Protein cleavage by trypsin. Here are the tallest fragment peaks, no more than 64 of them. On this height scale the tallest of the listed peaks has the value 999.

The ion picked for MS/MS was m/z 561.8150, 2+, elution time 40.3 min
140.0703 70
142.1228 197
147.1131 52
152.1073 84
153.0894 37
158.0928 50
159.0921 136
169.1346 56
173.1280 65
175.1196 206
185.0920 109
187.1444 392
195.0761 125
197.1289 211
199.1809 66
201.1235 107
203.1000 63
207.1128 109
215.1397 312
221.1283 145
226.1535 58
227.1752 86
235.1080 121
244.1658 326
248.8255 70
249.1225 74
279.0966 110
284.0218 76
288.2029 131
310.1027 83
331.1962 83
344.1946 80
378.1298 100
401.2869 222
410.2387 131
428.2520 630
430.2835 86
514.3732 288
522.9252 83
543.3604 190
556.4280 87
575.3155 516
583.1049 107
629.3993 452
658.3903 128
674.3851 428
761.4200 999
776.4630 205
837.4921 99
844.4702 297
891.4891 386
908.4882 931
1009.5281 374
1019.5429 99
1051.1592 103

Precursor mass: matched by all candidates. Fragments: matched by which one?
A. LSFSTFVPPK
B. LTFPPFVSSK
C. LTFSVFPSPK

Option C: LTFSVFPSPK. Matched b and y ions: 4 for A, 5 for B and 10 for C.

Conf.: high, 99%
Assigned peaks: 147.1131 [y1] | 244.1658 [y2] | 331.1962 [y3] | 428.2520 [y4] | 575.3155 [y5] | 674.3851 [y6] | 761.4200 [y7] | 908.4882 [y8] | 1009.5281 [y9] | 215.1397 [b2] | 226.1535 [y2-H2O] | 410.2387 [y4-H2O] | 197.1289 [b2-H2O] | 344.1946 [b3-H2O] | 187.1444 [a2] | 185.0920 [internal PS] | 207.1128 [internal FS-CO] | 221.1283 [internal TF-CO] | 235.1080 [internal FS] | 249.1225 [internal TF]